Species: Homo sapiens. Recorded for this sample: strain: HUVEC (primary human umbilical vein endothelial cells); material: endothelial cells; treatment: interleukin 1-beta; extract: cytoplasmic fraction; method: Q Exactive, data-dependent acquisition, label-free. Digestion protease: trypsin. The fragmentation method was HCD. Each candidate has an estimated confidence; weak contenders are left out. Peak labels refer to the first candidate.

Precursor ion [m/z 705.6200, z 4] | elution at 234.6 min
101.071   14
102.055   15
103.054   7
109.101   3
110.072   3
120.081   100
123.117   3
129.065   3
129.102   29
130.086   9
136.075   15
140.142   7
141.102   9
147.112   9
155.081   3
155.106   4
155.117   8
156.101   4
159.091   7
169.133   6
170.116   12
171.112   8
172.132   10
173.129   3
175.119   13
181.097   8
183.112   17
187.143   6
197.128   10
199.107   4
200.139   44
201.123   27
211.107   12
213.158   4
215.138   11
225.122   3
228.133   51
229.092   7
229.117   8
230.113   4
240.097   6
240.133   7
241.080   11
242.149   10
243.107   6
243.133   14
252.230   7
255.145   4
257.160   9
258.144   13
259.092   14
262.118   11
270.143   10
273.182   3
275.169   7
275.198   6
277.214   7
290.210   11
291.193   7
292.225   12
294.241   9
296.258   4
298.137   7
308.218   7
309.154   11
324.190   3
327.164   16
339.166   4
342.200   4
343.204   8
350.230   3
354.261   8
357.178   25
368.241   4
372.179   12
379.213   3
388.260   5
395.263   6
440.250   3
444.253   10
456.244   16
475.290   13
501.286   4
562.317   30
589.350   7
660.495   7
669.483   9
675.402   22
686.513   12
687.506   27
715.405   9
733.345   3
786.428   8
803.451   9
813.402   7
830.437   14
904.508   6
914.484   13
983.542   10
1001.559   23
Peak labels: immonium F (120.081), b2 (228.133), a2 (200.139), y5 (562.317), y1-H2O (129.102), int. IS (201.123), b3 (357.178), y9 (1001.559), y6 (675.402), int. IS-H2O (183.112), int. PTQ (327.164), b4 (456.244), immonium E (102.055), int. LE (243.133), b7 (830.437), int. EE (259.092), immonium Q (101.071), y4 (475.290), y2-NH3 (258.144), b2-NH3 (211.107), int. NF (262.118), int. EE-H2O (241.080), int. LE-CO (215.138), int. PTQ-H2O (309.154), int. QI (242.149), y9-H2O (983.542), y1-NH3 (130.086), y1 (147.112), y2-H2O (257.160), int. EV (229.117), int. PT-H2O (181.097), int. PT-CO (171.112), y7-NH3 (786.428), y2 (275.169), int. NN (229.092), y8 (904.508), int. NQ (243.107), int. PT (199.107), int. TQ (230.113), b3-H2O (339.166), int. VL (213.158), y9^2 (501.286), int. LEV (342.200), int. IS-CO (173.129), int. LPTQ (440.250), int. LE-H2O (225.122), int. LEV-H2O (324.190)
Assignment: NLEVLNFFNNQIEELPTQISSLQK as its M+1 isotope
ID confidence: low
Could also be: NLEVLNFFNN(deam)QIEELPTQISSLQK - very low; NLEVLNFFN(deam)NQIEELPTQISSLQK - very low; NLEVLNFFNNQ(deam)IEELPTQISSLQK - very low
Precursor neutral mass: 2818.451 Da (M+1 peak)